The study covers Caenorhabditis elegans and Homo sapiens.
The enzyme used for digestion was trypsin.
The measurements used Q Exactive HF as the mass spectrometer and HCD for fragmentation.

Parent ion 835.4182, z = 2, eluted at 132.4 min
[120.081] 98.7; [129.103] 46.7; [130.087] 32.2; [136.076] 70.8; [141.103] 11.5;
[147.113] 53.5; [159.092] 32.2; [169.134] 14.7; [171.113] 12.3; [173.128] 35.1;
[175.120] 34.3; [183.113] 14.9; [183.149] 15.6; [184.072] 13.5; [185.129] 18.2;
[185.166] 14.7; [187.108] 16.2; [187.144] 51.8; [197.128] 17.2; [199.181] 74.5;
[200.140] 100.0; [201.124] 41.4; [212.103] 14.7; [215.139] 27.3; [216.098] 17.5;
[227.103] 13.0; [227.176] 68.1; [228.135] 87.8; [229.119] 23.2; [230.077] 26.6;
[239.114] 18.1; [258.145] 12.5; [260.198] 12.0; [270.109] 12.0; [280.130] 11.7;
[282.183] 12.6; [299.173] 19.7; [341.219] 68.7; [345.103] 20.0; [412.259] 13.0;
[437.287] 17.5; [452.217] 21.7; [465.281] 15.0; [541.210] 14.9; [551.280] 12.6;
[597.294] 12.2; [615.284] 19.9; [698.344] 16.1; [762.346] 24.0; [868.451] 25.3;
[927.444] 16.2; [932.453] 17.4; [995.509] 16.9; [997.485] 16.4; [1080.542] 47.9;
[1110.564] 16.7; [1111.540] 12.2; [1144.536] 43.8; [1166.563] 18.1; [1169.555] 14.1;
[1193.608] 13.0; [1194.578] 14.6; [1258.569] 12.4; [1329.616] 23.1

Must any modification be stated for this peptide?
Yes, the peptide is modified: oxidation on M13.

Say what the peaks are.
120.08 is Imm-F, 129.10 is y(1)-H2O, 130.09 is y(1)-NH3, 136.08 is Imm-Y, 147.11 is y(1), 171.11 is int. GI, 185.13 is int. LA, 199.18 is int. LL-CO, 200.14 is a(2), 201.12 is y(2)-NH3, 212.10 is int. NP, 227.18 is int. LL, 228.14 is b(2), 270.11 is int. PDG, 299.17 is int. LAN, 341.22 is b(3), 412.26 is b(4), 452.22 is y(4), 551.28 is y(5)-CH4SO, 615.28 is y(5), 762.35 is y(6), 868.45 is y(8)-CH4SO, 932.45 is y(8), 1080.54 is y(10)-CH4SO, 1144.54 is y(10), 1194.58 is y(11)-CH4SO, 1258.57 is y(11), 1329.62 is y(12)

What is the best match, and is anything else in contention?
NLLANPDGIFYSM[Oxidation]AK (confidence 0.99)

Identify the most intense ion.
That's a(2) at m/z 200.140, in other words the first 2 residues (NL), charge 1+, minus CO.

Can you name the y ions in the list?
y1, y4, y5, y6, y8, y10, y11 and y12.

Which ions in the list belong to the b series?
b2, b3 and b4.